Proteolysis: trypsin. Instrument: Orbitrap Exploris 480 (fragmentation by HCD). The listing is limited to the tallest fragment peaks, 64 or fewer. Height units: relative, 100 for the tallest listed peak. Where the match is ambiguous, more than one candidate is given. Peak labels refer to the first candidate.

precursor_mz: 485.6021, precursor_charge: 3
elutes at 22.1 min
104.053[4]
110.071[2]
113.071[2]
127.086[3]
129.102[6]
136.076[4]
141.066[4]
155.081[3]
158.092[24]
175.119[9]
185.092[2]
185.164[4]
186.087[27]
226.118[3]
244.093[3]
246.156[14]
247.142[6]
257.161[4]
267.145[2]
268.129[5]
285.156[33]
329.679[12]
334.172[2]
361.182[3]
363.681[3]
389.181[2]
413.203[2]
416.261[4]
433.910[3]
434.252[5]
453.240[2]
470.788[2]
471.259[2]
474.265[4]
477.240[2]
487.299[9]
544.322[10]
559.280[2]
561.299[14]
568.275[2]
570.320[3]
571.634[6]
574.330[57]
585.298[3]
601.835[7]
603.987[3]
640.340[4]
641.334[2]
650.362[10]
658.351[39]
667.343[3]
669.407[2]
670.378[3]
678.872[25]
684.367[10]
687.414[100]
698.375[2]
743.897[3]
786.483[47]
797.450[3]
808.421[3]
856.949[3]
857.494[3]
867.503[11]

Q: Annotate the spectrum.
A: y1 = 175.12, y2 = 246.16, y3 = 361.18, y4 = 474.27, y5 = 561.30, y6 = 658.35, y6 2+ = 329.68, b4 = 471.26, b5 = 570.32, b6 = 684.37, b7 = 797.45, y1-NH3 = 158.09, y6-H2O = 640.34, b6-NH3 = 667.34, b6-NH3 2+ = 334.17, PSID internal = 413.20

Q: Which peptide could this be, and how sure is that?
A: VKDQVNLPSIDAR
Probability correct: 0.99
Alternatives: none

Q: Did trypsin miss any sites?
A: Missed cleavages: 1; C-terminal to K2.